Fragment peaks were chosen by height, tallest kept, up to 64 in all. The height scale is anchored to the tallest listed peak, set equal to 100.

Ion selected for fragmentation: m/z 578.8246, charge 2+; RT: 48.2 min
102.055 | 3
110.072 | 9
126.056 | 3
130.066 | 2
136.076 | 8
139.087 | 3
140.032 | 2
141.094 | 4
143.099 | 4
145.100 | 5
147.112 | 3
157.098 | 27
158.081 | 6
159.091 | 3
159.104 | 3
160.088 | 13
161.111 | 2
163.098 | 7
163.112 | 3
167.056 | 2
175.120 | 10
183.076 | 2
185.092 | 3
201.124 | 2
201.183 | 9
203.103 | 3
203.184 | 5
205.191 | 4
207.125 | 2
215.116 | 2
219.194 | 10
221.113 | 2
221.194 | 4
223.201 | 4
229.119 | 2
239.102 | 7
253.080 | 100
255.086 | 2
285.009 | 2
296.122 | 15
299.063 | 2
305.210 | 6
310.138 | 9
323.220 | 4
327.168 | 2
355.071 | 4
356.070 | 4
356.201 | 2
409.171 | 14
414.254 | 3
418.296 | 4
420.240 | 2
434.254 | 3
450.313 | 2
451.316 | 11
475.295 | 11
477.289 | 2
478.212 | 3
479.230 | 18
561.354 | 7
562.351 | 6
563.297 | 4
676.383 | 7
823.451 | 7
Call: [+304.2054]-EELFITT [0.55] / something else [0.45]
Observed mass: 1155.635 Da
Fragment annotation: y2 at 221.11; b1 at 434.25; b2 at 563.30; b3 at 676.38; b4 at 823.45; y1-H2O at 102.06; y2-H2O at 203.10; cleaved tag at 305.21

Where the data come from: In terms of species, the sample is from Penaeus vannamei. Recorded for this sample: material: hepatopancreas; treatment: white spot syndrome virus infection; time: 12 h post infection. Proteins were digested with trypsin. Mass spectrometer: Q Exactive HF.